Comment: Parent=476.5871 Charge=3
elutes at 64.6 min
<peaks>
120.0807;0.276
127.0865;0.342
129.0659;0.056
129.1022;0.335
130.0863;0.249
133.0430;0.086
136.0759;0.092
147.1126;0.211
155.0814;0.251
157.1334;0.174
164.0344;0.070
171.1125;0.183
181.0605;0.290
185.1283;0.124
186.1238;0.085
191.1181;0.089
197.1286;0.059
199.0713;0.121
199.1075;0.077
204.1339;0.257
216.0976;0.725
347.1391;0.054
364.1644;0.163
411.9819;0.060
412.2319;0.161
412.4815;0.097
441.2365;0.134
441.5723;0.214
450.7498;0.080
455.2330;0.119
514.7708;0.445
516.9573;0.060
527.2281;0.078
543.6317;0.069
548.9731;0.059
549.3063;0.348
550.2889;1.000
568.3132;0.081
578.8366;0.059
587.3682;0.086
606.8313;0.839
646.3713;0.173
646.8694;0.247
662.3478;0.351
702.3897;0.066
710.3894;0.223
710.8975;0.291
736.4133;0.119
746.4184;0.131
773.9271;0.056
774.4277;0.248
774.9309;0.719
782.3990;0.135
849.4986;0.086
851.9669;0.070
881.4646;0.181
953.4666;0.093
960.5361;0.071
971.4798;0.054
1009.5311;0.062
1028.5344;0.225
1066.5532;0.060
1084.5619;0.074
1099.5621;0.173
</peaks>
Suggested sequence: SQLAFVRVYC(cam)GK - very high
Modified residues: carbamidomethylation on C10 | Molecular formula: C64H102N18O17S | Theoretical neutral mass: 1426.7391 Da | Matched intensity: 53% | Bonds covered: 9 of 11 | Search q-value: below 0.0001 | Protein's organism: Trichoplusia ni
Peak identities:
120.0807	imm. F
129.1022	y1-H2O
130.0863	y1-NH3
133.0430	imm. C(cam)
136.0759	imm. Y
147.1126	y1
157.1334	int(LA-CO)
185.1283	int(LA)
186.1238	y2-H2O
199.0713	b2-NH3
204.1339	y2
216.0976	b2
347.1391	y3-NH3
364.1644	y3
441.2365	y7++
514.7708	y8++
527.2281	y4
550.2889	y9++
606.8313	y10++
662.3478	y11-NH3++
782.3990	y6
881.4646	y7
1028.5344	y8
1099.5621	y9

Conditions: The sample analysed here came from Trichoplusia ni. Sample conditions: strain: High Five cells; material: purified recombinant human UBR4/KCMF1/CALM1 complex with copurified insect proteins; extract: HisTrap affinity and size-exclusion purification. Enzymatic digestion was performed using trypsin. Spectra from Orbitrap Exploris 480, fragmentation method HCD.